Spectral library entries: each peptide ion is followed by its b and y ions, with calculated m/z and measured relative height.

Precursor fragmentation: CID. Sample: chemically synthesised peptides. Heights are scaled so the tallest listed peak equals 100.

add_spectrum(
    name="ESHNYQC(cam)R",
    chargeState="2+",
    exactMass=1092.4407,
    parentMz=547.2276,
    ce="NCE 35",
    data={175.119: (8, "y1"), 335.150: (12, "y2"), 354.141: (8, "b3"), 380.156: (8, "b6++"), 439.190: (100, "y6++"), 460.172: (4, "b7++"), 463.208: (16, "y3"), 468.184: (12, "b4"), 482.706: (32, "y7++"), 626.271: (24, "y4"), 631.247: (8, "b5"), 740.314: (40, "y5"), 919.336: (8, "b7")}
)

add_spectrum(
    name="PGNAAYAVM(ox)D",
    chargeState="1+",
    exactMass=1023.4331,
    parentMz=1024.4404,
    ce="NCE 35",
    data={340.162: (13, "b4"), 380.149: (10, "y3"), 411.199: (10, "b5"), 574.262: (47, "b6"), 645.299: (28, "b7"), 685.286: (13, "y6"), 744.367: (100, "b8"), 870.366: (8, "y8"), 891.403: (19, "b9")}
)

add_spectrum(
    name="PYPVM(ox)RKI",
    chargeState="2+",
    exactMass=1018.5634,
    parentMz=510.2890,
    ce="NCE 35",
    data={260.197: (3, "y2"), 261.123: (26, "b2"), 358.176: (1, "b3"), 380.694: (81, "b6++"), 416.298: (5, "y3"), 444.742: (20, "b7++"), 457.245: (2, "b4"), 461.763: (13, "y7++"), 563.333: (3, "y4"), 662.402: (3, "y5"), 759.455: (100, "y6"), 760.381: (34, "b6")}
)